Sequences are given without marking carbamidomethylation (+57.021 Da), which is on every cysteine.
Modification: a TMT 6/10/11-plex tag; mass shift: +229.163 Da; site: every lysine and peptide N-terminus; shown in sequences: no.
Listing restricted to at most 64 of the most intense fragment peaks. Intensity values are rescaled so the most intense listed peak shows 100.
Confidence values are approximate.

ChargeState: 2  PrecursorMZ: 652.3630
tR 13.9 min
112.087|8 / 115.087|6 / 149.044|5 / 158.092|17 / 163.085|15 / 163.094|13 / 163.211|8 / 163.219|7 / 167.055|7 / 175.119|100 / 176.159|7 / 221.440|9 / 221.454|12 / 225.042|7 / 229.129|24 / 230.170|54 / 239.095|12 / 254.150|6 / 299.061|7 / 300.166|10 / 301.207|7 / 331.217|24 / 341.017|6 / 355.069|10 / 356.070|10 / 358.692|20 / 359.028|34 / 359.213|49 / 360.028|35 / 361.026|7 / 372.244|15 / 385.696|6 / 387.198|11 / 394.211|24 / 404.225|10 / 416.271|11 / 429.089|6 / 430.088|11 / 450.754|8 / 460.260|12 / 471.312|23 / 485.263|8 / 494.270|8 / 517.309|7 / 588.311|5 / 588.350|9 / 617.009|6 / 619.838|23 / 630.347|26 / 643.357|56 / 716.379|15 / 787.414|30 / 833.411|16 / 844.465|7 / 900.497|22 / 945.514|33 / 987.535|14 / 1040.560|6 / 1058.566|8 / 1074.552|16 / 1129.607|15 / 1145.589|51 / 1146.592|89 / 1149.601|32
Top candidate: ETQQALSAAR
Assignment confidence: firm
Calculated monoisotopic mass: 1302.7095 Da
Mass error: +1.5 ppm
Intensity explained: 46%
Bond coverage: 8 of 9
Neutral mass: 1302.711 Da
Residues whose order the peaks leave open: none
Identified fragments: 175.119 y1 | 643.357 prec-H2O 2+ | 230.170 whole tag | 359.213 b1 | 945.514 y9 | 787.414 b5 | 229.129 y2-NH3 | 331.217 a1 | 900.497 b6 | 158.092 y1-NH3 | 716.379 b4 | 1129.607 b9 | 987.535 b7 | 460.260 b2 | 387.198 y4-NH3 | 300.166 y3-NH3 | 404.225 y4 | 588.350 y6 | 112.087 R-NH3 immonium | 1058.566 b8 | 517.309 y5 | 844.465 y8 | 1040.560 b8-H2O

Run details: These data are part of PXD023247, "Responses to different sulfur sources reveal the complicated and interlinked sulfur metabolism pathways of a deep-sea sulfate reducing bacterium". The sample originates from Oceanidesulfovibrio marinus. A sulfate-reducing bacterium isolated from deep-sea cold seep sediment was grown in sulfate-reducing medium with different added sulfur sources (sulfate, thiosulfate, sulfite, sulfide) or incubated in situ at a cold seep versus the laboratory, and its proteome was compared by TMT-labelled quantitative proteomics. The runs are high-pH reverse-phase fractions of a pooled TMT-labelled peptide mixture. Protein cleavage by trypsin. The instrument in this experiment was Q Exactive Plus; ions were fragmented by HCD.